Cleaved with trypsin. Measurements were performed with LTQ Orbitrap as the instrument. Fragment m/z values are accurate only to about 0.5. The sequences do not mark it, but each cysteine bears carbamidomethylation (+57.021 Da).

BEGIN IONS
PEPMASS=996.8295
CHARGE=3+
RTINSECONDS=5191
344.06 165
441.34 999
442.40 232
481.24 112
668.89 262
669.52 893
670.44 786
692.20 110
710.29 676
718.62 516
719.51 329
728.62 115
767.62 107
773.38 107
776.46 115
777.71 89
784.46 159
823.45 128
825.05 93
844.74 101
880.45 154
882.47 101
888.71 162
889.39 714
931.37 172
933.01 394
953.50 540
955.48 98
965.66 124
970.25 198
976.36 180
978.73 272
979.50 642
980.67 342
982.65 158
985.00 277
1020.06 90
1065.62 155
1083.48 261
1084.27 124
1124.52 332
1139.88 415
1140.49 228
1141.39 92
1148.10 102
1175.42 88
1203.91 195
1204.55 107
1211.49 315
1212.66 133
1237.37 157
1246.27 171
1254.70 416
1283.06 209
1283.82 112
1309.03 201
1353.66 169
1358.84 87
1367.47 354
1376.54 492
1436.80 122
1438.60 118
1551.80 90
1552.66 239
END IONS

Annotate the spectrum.
481.24: y5, 710.29: y7, 718.62: y14++, 776.46: y15++, 823.45: y8, 825.05: y23+++ or b15++, 880.45: b17-H2O++ or y17-H2O++, 889.39: y17++ or b17++, 933.01: y18++, 953.50: b18++, 982.65: y19++, 1065.62: y10-H2O, 1083.48: y10 or b20++, 1124.52: b10, 1139.88: b21++, 1203.91: b22++, 1211.49: b11, 1212.66: b11 M+1, 1237.37: y23++, 1254.70: b23++, 1283.06: b24++, 1376.54: b26++, 1436.80: y14, 1551.80: y15, 1552.66: b14

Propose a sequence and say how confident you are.
GLTMLDHEQVSPEDPGAQFLIQTGSVGR(+6)
Probability: 0.99

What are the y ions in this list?
y5, y7, y8, y14, y15, y18, y19 and y23.

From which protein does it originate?
SUMO-activating enzyme subunit 1 (Sae1, Q9R1T2), residues 66 to 93.